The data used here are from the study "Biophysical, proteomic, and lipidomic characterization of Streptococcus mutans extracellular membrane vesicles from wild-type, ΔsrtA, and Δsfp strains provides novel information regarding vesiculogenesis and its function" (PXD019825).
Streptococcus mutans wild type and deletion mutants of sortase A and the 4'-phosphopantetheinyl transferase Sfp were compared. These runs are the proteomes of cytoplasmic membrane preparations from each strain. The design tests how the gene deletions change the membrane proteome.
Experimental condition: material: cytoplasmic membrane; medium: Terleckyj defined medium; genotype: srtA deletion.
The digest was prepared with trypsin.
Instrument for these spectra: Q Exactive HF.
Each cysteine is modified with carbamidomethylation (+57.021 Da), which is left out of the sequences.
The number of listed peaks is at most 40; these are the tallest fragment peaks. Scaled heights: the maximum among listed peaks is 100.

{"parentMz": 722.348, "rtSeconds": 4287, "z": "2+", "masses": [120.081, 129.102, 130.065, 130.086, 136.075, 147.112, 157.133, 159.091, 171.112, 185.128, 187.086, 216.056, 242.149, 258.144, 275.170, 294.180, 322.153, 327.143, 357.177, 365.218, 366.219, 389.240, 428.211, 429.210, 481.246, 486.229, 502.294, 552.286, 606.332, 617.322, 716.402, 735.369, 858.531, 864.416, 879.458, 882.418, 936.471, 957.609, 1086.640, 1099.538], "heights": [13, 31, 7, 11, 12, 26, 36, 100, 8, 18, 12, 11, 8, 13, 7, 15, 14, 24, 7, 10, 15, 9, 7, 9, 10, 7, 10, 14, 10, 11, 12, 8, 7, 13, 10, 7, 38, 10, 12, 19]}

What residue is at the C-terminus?
Lysine, written K.

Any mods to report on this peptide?
None.

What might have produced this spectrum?
GTWYGYVDNLQK 99%

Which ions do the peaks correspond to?
m/z 159.091: immonium W
m/z 936.471: y8
m/z 129.102: y1-H2O
m/z 147.112: y1
m/z 327.143: b3-H2O
m/z 1099.538: y9
m/z 258.144: y2-NH3
m/z 136.075: immonium Y
m/z 130.086: y1-NH3
m/z 617.322: y5
m/z 502.294: y4
m/z 879.458: y7
m/z 242.149: int LQ
m/z 275.170: y2